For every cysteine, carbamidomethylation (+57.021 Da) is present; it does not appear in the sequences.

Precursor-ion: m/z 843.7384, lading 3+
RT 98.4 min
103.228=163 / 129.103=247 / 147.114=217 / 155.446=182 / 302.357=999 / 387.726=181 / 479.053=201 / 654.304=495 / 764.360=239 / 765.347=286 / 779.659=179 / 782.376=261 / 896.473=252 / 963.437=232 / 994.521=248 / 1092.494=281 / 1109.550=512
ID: KINEEDYAENTLDVLQSTDGFK
How sure: very likely, 90%
Next best: n/a
Mods: none
Calculated monoisotopic mass: 2528.1918 Da
Intensity explained: 58%
Backbone bonds with an ion: 7 of 21
Neutral mass: 2528.193 Da
Order not fixed by the main ion series: K1-A8, N10-L12, V14-L15, S17-F21
Matched peaks:
y1 +K	147.114
y6	654.304
y7 +Q	782.376
y9 +VL	994.521
y10 +D	1109.550
b8	963.437
b9 +E	1092.494
y1-18	129.103
y7-18	764.360
y7-17	765.347

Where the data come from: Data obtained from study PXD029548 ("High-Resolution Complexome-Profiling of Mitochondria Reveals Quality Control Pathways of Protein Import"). The specimen is from Saccharomyces cerevisiae. Sample details: material: isolated mitochondria; extract: digitonin-solubilised protein complexes, blue native gel slice; fraction: gel slice 113. Digest: trypsin. Recorded on Orbitrap Exploris 480.